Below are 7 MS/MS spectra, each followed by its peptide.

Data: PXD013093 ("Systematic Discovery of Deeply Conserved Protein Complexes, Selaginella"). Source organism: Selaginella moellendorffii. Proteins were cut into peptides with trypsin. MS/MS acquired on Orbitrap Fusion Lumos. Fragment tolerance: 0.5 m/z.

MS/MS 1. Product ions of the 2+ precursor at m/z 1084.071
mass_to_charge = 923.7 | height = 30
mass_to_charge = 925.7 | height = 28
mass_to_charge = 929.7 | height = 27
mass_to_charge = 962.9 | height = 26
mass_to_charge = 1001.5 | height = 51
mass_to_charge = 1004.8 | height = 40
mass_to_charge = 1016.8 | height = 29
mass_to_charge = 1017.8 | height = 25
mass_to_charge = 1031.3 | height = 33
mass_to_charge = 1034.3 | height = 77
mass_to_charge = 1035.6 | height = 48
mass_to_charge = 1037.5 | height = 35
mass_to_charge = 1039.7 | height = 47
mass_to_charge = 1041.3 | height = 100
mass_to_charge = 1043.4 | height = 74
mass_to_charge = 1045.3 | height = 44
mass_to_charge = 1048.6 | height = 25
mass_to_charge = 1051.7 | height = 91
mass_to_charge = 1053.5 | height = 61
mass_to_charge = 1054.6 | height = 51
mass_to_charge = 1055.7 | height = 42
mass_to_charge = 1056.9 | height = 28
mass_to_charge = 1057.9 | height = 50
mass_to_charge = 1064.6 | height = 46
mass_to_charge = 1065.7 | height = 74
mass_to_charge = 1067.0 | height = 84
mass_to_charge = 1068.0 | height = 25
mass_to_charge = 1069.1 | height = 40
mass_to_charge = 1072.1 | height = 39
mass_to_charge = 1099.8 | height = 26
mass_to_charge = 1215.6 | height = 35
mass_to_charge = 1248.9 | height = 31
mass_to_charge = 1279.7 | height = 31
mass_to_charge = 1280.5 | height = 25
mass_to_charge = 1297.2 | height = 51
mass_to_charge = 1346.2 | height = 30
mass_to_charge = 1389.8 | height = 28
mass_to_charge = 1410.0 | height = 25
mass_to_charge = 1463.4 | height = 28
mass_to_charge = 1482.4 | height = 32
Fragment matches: 1410.0 is y12, 923.7 is y16++
Candidate: GTYSDYAILQEEQLALKPK - probable, 90%

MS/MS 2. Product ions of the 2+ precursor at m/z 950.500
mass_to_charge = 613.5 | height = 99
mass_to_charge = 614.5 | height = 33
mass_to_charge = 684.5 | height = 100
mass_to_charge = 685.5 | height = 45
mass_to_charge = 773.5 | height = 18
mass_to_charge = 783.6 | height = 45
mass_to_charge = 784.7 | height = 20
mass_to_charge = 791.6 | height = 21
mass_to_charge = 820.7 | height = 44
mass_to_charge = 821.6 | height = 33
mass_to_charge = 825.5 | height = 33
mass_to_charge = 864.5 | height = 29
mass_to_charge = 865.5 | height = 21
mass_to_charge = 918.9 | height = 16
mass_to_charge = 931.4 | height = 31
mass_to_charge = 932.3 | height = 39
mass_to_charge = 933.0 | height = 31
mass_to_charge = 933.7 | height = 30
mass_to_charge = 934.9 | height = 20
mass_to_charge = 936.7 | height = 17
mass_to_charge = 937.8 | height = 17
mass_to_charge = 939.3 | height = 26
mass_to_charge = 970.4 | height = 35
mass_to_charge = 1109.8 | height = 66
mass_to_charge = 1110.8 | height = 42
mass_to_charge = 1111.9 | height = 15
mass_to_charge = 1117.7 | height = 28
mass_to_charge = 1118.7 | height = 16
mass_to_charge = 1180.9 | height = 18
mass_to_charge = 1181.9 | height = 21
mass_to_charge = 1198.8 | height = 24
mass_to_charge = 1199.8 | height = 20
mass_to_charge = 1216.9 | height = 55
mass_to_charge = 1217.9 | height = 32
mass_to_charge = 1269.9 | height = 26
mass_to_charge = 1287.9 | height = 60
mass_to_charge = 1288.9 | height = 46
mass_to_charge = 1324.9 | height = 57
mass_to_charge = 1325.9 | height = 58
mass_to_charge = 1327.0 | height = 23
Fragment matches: 613.5 is y5, 684.5 is y6 +A, 783.6 is y7 +V, 1109.8 is y9 +YY, 1180.9 is y10 +A, 1324.9 is y12 +GS, 791.6 is b8, 1117.7 is b10 +YY, 1216.9 is b11 +V, 1287.9 is b12 +A, 773.5 is b8-H2O, 1198.8 is b11-H2O, 614.5 is y5 isotope, 685.5 is y6 isotope, 784.7 is y7 isotope, 1110.8 is y9 isotope, 1118.7 is b10 isotope, 1199.8 is b11-H2O isotope, 1217.9 is b11 isotope, 1288.9 is b12 isotope, 1325.9 is y12 isotope
Candidate: FTDLVGSAYYVAPEVLR - probable, 90%

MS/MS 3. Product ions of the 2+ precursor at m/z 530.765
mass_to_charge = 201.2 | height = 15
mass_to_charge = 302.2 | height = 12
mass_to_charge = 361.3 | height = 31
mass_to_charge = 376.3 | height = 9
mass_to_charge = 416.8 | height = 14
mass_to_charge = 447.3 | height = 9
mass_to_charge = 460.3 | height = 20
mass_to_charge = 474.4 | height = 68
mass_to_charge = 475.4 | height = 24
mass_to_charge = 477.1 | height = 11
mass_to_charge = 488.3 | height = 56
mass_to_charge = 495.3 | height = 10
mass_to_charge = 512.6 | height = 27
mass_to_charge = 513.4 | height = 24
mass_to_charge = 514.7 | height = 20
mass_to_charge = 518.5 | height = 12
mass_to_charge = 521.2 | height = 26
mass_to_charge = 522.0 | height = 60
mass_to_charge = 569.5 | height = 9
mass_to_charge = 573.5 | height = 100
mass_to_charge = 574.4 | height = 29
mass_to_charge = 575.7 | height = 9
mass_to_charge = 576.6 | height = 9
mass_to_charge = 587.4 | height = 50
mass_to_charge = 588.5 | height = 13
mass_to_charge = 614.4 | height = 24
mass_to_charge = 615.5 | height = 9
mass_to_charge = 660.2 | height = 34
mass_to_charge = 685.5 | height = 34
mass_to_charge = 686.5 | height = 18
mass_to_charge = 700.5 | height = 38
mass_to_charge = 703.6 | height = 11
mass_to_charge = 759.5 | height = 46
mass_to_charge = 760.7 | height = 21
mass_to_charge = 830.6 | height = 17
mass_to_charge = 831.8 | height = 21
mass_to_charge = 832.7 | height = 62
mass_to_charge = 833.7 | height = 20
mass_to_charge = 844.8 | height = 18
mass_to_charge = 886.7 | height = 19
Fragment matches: 361.3 is y2 +WR, 474.4 is y3 +L, 573.5 is y4 +V, 759.5 is y5 +W, 830.6 is y6 +A, 302.2 is b3 +DDA, 488.3 is b4 +W, 587.4 is b5 +V, 700.5 is b6 +L, 886.7 is b7 +W, 460.3 is a4, 522.0 is parent-H2O++, 475.4 is y3 isotope, 574.4 is y4 isotope, 588.5 is b5 isotope, 760.7 is y5 isotope
Candidate: DDAWVLWR - secure, 99%

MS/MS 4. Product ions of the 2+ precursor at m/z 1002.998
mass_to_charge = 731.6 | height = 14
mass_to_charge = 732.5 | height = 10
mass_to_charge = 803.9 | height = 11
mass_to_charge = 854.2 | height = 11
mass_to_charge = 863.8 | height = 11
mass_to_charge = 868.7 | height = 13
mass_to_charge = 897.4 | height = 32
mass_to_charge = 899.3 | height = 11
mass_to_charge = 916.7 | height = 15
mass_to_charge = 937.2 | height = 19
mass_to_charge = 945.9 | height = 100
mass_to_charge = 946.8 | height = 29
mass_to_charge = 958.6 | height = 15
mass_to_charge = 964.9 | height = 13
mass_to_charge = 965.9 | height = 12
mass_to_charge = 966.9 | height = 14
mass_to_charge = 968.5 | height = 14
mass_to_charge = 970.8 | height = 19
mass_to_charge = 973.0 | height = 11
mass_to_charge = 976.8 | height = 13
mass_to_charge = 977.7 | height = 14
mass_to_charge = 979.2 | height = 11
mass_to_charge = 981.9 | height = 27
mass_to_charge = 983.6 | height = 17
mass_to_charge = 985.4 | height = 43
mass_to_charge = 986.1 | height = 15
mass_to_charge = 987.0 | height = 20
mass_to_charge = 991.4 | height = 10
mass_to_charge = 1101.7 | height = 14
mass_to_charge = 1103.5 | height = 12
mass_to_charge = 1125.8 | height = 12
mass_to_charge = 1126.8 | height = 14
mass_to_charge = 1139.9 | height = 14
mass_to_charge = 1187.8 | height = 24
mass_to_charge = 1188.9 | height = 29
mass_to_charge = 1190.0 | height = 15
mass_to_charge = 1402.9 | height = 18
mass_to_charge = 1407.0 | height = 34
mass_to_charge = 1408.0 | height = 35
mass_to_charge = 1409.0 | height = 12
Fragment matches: 897.4 is y7, 1125.8 is y9 +LD, 1407.0 is y12 +PLA, 945.9 is y17++, 1408.0 is y12 isotope
Candidate: DPSVEAPLALDEQHQEVK - probable, 90%

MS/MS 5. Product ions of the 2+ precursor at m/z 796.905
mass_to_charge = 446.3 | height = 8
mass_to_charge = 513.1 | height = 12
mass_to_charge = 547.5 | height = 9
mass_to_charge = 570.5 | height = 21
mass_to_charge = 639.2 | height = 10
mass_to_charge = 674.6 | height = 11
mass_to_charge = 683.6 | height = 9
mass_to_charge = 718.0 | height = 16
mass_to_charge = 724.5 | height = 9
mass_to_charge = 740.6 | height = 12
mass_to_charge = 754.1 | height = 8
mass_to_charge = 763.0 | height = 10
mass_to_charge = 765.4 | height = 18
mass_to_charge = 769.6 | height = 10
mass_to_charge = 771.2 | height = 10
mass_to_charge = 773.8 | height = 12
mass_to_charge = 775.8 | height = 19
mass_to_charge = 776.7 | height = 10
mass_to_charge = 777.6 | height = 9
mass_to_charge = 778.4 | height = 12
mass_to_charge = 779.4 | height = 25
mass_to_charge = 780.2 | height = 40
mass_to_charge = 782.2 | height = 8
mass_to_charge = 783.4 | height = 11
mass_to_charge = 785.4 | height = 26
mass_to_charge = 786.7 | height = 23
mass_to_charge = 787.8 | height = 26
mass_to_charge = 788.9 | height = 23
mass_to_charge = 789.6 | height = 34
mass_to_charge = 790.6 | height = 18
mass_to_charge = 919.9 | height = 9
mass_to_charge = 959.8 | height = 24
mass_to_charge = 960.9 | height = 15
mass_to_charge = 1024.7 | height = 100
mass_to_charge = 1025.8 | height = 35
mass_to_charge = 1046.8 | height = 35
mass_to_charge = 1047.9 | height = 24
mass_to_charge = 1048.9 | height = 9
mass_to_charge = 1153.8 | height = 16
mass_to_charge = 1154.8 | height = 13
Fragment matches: 446.3 is y4, 674.6 is y6 +LD, 789.6 is y7 +D, 959.8 is y9 +GI, 1046.8 is y10 +S, 718.0 is y13++ +QM(ox)L, 547.5 is b5, 790.6 is y7 isotope, 960.9 is y9 isotope, 1047.9 is y10 isotope
Candidate: SAQM(ox)LSGIDLDTGIR - probable, 90%

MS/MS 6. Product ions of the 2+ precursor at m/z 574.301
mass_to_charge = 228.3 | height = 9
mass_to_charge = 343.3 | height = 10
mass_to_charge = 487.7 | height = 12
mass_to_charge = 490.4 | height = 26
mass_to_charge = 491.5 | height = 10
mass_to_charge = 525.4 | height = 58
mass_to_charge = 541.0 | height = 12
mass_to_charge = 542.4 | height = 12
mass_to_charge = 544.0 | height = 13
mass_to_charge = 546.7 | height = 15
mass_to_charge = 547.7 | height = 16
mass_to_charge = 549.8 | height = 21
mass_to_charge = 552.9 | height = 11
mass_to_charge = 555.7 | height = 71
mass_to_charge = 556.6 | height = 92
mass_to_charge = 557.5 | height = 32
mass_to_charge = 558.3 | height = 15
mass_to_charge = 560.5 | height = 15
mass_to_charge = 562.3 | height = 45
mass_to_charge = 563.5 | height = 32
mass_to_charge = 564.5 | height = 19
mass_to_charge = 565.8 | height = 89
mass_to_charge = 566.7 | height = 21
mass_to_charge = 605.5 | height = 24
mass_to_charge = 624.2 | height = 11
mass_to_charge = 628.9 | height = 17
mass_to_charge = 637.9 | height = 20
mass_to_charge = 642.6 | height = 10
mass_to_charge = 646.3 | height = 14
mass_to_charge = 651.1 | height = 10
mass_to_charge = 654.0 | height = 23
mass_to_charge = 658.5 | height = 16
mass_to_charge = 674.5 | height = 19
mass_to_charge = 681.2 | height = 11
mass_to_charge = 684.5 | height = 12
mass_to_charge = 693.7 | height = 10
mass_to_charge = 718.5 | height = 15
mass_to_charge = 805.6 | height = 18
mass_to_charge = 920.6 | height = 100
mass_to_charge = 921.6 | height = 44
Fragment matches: 490.4 is y4, 605.5 is y5 +D, 718.5 is y6 +I, 805.6 is y7 +S, 920.6 is y8 +D, 228.3 is b2 +VK, 343.3 is b3 +D, 658.5 is b6 +SID, 565.8 is parent-H2O++, 491.5 is y4 isotope, 921.6 is y8 isotope
Candidate: VKDSIDNQTK - secure, 99%

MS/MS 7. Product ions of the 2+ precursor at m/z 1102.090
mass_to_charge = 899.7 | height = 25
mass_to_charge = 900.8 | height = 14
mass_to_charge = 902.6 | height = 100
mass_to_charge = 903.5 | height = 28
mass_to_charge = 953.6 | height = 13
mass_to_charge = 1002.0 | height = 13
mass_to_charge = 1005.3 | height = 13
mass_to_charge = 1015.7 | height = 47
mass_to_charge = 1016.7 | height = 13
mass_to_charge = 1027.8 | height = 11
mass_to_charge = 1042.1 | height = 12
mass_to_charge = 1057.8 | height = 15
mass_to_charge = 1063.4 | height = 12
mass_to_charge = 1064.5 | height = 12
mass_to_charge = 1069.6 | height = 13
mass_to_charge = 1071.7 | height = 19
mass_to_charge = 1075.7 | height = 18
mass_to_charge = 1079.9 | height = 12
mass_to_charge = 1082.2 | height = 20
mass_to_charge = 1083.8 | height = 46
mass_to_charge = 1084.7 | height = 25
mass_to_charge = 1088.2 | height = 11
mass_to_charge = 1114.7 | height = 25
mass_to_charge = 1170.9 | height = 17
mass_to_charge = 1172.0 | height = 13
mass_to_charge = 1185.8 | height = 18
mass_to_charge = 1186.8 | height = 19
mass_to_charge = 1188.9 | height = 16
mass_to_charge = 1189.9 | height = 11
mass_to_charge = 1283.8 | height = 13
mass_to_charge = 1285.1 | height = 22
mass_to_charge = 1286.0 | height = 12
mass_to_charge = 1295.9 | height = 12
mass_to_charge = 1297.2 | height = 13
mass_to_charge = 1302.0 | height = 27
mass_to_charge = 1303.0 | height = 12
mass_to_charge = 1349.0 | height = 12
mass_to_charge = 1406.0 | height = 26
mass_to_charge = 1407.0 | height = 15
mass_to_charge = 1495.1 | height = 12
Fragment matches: 902.6 is y9, 1015.7 is y10 +L, 1114.7 is y11 +V, 1185.8 is y12 +A, 1349.0 is y13 +Y, 1406.0 is y14 +G, 1188.9 is b12, 1302.0 is b13 +L, 1071.7 is b11-H2O, 1170.9 is b12-H2O, 1283.8 is b13-H2O, 903.5 is y9 isotope, 1016.7 is y10 isotope, 1172.0 is b12-H2O isotope, 1189.9 is b12 isotope, 1303.0 is b13 isotope, 1407.0 is y14 isotope
Candidate: SAVLNSLIGYAVLPTGENGATR - probable, 90%